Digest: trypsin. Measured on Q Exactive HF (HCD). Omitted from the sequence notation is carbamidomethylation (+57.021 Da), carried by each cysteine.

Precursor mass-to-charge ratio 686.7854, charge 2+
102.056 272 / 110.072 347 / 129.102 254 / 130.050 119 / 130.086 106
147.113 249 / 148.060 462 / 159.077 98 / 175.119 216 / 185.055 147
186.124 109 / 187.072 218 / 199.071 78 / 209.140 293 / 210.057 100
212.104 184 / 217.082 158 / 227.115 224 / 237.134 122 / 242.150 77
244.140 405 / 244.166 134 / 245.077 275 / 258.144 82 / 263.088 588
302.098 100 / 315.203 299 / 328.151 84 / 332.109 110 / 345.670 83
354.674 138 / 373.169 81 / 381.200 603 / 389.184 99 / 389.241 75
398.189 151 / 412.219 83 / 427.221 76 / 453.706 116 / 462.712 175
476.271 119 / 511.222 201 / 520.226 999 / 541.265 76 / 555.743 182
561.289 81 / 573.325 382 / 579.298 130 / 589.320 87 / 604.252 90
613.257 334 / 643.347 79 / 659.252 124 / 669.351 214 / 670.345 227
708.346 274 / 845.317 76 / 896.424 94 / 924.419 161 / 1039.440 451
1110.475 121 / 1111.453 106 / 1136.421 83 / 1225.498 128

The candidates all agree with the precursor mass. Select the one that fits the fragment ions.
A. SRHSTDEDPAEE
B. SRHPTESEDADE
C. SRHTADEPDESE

It is B, SRHPTESEDADE.

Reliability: 99%
Assigned peaks:
ion	m/z
b9²⁺	520.23
b3	381.20
y2	263.09
y1	148.06
b9	1039.44
b2	244.14
H immonium	110.07
b11²⁺	613.26
y2-H2O	245.08
b6	708.35
E immonium	102.06
b2-NH3	227.12
int(DA)	187.07
b9-H2O²⁺	511.22
b10²⁺	555.74
b8²⁺	462.71
b8	924.42
int(ES)	217.08
b7²⁺	398.19
b6²⁺	354.67
b5	579.30
b11	1225.50
int(PTESED)	659.25
b10	1110.48
y1-H2O	130.05
b8-H2O²⁺	453.71
int(SED)	332.11
int(DAD)	302.10
b7-H2O²⁺	389.18
int(DA-CO)	159.08
a8	896.42
b11-H2O²⁺	604.25
int(PTE)	328.15
b6-H2O²⁺	345.67
b5-H2O	561.29
int(ES-H2O)	199.07